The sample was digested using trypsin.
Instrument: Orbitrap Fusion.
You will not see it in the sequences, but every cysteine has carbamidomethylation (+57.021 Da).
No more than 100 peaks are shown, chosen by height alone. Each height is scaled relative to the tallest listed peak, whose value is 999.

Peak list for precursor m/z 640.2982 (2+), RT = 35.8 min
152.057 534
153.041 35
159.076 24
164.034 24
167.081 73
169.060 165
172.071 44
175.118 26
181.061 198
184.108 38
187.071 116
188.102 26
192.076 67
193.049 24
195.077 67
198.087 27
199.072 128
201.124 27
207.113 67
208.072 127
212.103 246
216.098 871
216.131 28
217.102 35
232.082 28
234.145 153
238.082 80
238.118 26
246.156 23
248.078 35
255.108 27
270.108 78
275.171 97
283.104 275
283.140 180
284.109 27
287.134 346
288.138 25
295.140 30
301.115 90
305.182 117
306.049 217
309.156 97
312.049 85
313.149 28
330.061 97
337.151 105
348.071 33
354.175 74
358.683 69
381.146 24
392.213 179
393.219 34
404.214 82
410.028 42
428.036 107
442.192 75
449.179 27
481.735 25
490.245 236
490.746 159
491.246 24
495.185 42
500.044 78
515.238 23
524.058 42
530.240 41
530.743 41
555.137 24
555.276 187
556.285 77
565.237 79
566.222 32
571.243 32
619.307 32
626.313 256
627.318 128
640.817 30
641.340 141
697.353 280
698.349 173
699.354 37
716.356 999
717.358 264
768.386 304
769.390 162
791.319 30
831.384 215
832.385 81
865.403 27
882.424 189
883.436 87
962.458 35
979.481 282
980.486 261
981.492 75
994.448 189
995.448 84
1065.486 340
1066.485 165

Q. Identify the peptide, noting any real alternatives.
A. EGNPNAAAYSASK
Probability: 0.99

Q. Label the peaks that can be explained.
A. 234.145 -> y2 +SK; 305.182 -> y3 +A; 392.213 -> y4 +S; 555.276 -> y5 +Y; 626.313 -> y6 +A; 697.353 -> y7 +A; 768.386 -> y8 +A; 882.424 -> y9 +N; 979.481 -> y10 +P; 490.245 -> y10++; 187.071 -> b2 +EG; 301.115 -> b3 +N; 216.131 -> y2-H2O; 865.403 -> y9-NH3; 962.458 -> y10-NH3; 481.735 -> y10-NH3++; 169.060 -> b2-H2O; 283.104 -> b3-H2O; 495.185 -> b5-NH3; 565.237 -> b6-H2O; 566.222 -> b6-NH3; 159.076 -> a2; 283.140 -> internal PNA; 354.175 -> internal PNAA; 284.109 -> b3-H2O isotope; 393.219 -> y4 isotope; 490.746 -> y10++ isotope; 491.246 -> y10++ 2nd isotope; 556.285 -> y5 isotope; 627.318 -> y6 isotope; 769.390 -> y8 isotope; 980.486 -> y10 isotope; 981.492 -> y10 2nd isotope

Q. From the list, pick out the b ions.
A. b2 and b3.

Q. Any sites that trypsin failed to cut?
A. None were missed.

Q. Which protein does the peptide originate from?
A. Oxidoreductase, short chain dehydrogenase/reductase family (SPO2413, Q5LQS5, Ruegeria pomeroyi), residues 149 to 161.

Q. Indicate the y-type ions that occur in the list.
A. y2, y3, y4, y5, y6, y7, y8, y9 and y10.